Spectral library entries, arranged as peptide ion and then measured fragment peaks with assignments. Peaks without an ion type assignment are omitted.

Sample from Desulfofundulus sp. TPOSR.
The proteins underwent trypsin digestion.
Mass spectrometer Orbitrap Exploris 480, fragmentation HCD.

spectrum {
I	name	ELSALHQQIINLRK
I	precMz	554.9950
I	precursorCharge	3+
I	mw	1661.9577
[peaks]
#1 1012.629(29) <y8>
#2 889.455(28) <b8-H2O>
#3 884.571(27) <y7>
#4 761.393(12) <b7-H2O>
#5 756.508(19) <y6>
#6 710.925(100) <y12^2>
#7 702.412(23) <y12-NH3^2>
#8 667.414(20) <y11^2>
#9 643.427(66) <y5>
#10 631.891(25) <y10^2>
#11 548.988(12) <precursor-H2O^3>
#12 530.343(58) <y4>
#13 312.156(15) <b3-H2O>
#14 243.135(11) <b2>
#15 225.124(11) <b2-H2O>
#16 215.140(73) <a2>
#17 147.113(11) <y1>
#18 129.103(52) <y1-H2O>
#19 110.072(37) <immonium H>
#20 102.055(12) <a1>
#21 101.071(25) <immonium Q>
}
Conf.: 99%